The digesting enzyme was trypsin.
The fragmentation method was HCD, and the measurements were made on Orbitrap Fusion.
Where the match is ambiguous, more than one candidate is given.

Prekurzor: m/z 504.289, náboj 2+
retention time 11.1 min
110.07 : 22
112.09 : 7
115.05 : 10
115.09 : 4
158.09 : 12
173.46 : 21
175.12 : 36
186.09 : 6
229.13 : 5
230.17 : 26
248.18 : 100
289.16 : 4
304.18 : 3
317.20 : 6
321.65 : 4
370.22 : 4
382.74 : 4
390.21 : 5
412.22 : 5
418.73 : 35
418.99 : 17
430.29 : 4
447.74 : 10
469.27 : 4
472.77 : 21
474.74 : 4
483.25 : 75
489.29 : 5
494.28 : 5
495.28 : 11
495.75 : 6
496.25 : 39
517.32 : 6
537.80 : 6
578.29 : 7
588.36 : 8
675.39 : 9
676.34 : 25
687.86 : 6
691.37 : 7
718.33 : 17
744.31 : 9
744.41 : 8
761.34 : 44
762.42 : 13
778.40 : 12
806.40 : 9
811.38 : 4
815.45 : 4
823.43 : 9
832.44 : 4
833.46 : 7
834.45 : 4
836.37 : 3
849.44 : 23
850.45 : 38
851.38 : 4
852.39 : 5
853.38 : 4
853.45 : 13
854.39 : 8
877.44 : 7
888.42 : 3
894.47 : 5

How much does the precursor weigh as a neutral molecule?
Taking the proton mass 1.00728 off the m/z and then multiplying by 2 gives 1006.563 Da.

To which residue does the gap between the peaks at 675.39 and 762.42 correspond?
A gap of 87.03 fits serine (S), residue mass 87.03.

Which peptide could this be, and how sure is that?
[+229.1629]-SISASSAR (prob. 0.99)

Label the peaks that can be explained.
112.09 is R-NH3 immonium | 158.09 is y1-NH3+ | 175.12 is y1+ | 229.13 is y2-NH3+ | 230.17 is intact tag | 317.20 is b1+ | 430.29 is b2+ | 495.28 is precursor-H2O++ | 517.32 is b3+ | 578.29 is y6+ | 588.36 is b4+ | 675.39 is b5+ | 691.37 is y7+ | 744.41 is b6-H2O+ | 762.42 is b6+ | 815.45 is b7-H2O+ | 833.46 is b7+

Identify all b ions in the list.
b1, b2, b3, b4, b5, b6 and b7.

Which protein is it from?
Keratin, type I cytoskeletal 15 (KRT15, P19012), residues 43 to 50.

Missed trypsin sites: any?
Zero.